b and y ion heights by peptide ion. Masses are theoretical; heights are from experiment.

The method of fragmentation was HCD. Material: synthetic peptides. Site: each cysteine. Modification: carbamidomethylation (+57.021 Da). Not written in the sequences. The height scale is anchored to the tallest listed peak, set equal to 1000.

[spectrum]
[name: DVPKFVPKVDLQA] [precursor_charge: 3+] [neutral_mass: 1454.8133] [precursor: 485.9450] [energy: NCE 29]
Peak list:
(215.103, 1000) b2
(218.114, 77) y2
(440.250, 192) b4
(456.271, 308) b8++
(505.805, 77) b9++
(563.319, 923) b10++
(619.861, 423) b11++
(621.366, 115) y11++
(683.890, 115) b12++
(686.387, 692) b6
(770.441, 154) y7
(911.535, 115) b8

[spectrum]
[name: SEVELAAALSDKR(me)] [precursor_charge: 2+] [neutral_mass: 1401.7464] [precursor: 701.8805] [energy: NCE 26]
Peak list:
(189.135, 110) y1
(217.082, 330) b2
(316.150, 230) b3
(317.230, 620) y2
(423.246, 20) y8++
(432.257, 70) y3
(445.193, 420) b4
(479.788, 200) y9++
(519.289, 280) y4
(544.309, 310) y10++
(558.277, 270) b5
(593.843, 530) y11++
(629.314, 230) b6
(632.373, 410) y5
(658.364, 70) y12++
(700.351, 210) b7
(703.410, 580) y6
(771.388, 250) b8
(774.447, 900) y7
(845.484, 1000) y8
(884.472, 120) b9
(958.568, 370) y9
(971.504, 50) b10
(1086.531, 70) b11
(1087.611, 320) y10
(1186.679, 80) y11

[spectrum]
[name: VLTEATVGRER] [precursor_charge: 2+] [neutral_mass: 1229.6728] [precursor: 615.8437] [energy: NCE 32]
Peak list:
(175.119, 80) y1
(213.160, 80) b2
(304.162, 10) y2
(314.207, 20) b3
(394.722, 110) y7++
(459.244, 20) y8++
(509.767, 120) y9++
(517.284, 20) y4
(566.309, 80) y10++
(616.353, 1000) y5
(717.400, 30) y6
(771.425, 40) b8
(788.437, 30) y7
(917.480, 20) y8
(927.526, 10) b9
(1018.528, 50) y9
(1056.568, 50) b10

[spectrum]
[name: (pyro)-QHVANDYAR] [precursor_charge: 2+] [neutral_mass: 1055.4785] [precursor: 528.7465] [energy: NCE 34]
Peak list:
(175.119, 100) y1
(246.156, 30) y2
(249.098, 1000) b2
(348.167, 280) b3
(409.219, 160) y3
(419.204, 60) b4
(473.230, 40) y8++
(524.246, 90) y4
(638.289, 230) y5
(648.274, 40) b6
(709.326, 650) y6
(808.395, 340) y7

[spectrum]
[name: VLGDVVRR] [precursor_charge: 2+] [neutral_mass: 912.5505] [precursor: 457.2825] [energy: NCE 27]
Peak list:
(175.119, 480) y1
(213.160, 340) b2
(265.182, 1000) y4++
(270.181, 50) b3
(322.696, 70) y5++
(331.220, 40) y2
(351.206, 250) y6++
(385.208, 120) b4
(407.748, 740) y7++
(430.288, 80) y3
(484.277, 40) b5
(529.357, 140) y4
(644.384, 60) y5
(701.405, 660) y6
(739.446, 360) b7
(814.489, 90) y7

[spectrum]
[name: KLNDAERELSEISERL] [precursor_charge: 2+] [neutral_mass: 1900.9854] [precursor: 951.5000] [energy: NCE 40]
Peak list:
(132.102, 114) y1
(242.186, 200) b2
(288.203, 686) y2
(356.229, 229) b3
(417.246, 114) y3
(471.256, 286) b4
(504.278, 771) y4
(578.801, 86) b10++
(616.336, 314) y10++
(617.362, 514) y5
(643.323, 343) b11++
(671.336, 143) b6
(699.865, 114) b12++
(716.376, 1000) y12++
(746.404, 143) y6
(827.437, 114) b7
(830.910, 143) y14++
(833.436, 686) y7
(885.953, 200) b15++
(887.453, 200) y15++
(946.520, 286) y8
(956.480, 143) b8
(1075.563, 314) y9
(1285.638, 343) b11

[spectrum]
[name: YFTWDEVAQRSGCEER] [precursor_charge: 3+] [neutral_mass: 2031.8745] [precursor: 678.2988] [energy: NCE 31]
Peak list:
(175.119, 40) y1
(304.162, 40) y2
(311.139, 130) b2
(412.187, 40) b3
(447.198, 10) y7++
(511.228, 10) y8++
(546.746, 70) y9++
(596.280, 70) y10++
(660.802, 200) y11++
(718.315, 380) y12++
(811.355, 390) y13++
(861.879, 1000) y14++
(935.413, 150) y15++

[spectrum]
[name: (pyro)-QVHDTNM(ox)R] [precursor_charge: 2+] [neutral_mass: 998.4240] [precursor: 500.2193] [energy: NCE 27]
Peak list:
(175.119, 60) y1
(322.154, 40) y2
(348.167, 910) b3
(395.169, 800) y6++
(436.197, 100) y3
(463.194, 350) b4
(537.245, 350) y4
(564.241, 60) b5
(652.272, 1000) y5
(789.331, 40) y6

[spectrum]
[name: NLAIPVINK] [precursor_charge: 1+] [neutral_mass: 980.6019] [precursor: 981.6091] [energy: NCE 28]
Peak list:
(228.134, 160) b2
(261.156, 60) y2
(299.171, 320) b3
(374.240, 100) y3
(412.255, 170) b4
(509.308, 30) b5
(570.361, 1000) y5
(608.377, 50) b6
(683.445, 100) y6
(721.461, 50) b7
(754.482, 50) y7
(867.566, 10) y8

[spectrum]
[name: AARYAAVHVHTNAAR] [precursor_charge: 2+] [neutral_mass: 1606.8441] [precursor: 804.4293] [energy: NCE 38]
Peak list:
(143.081, 290) b2
(175.119, 1000) y1
(299.183, 720) b3
(317.193, 150) y3
(420.727, 470) b8++
(431.236, 240) y4
(453.239, 150) y8++
(532.284, 280) y5
(533.283, 170) b5
(538.791, 230) b10++
(573.810, 150) y11++
(604.320, 210) b6
(646.336, 420) b12++
(669.343, 840) y6
(681.855, 340) b13++
(703.389, 520) b7
(733.392, 130) y13++
(768.411, 570) y7
(840.448, 570) b8
(905.470, 860) y8
(939.516, 620) b9
(1004.538, 290) y9
(1075.576, 410) y10
(1076.575, 390) b10
(1146.613, 460) y11
(1309.676, 520) y12

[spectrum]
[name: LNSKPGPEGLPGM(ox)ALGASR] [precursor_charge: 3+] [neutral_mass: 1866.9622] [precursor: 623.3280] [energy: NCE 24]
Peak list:
(228.134, 50) b2
(315.166, 10) b3
(390.210, 70) y4
(438.224, 1000) y9++
(440.730, 60) b9++
(443.261, 10) b4
(494.766, 20) y10++
(497.272, 70) b10++
(503.294, 50) y5
(574.331, 50) y6
(647.827, 10) b13++
(683.345, 20) b14++
(713.361, 80) y15++
(721.366, 20) y7
(777.409, 10) y16++
(778.388, 50) y8
(820.925, 100) y17++
(823.431, 10) b8
(875.440, 340) y9
(877.946, 60) y18++
(880.452, 90) b9
(993.536, 250) b10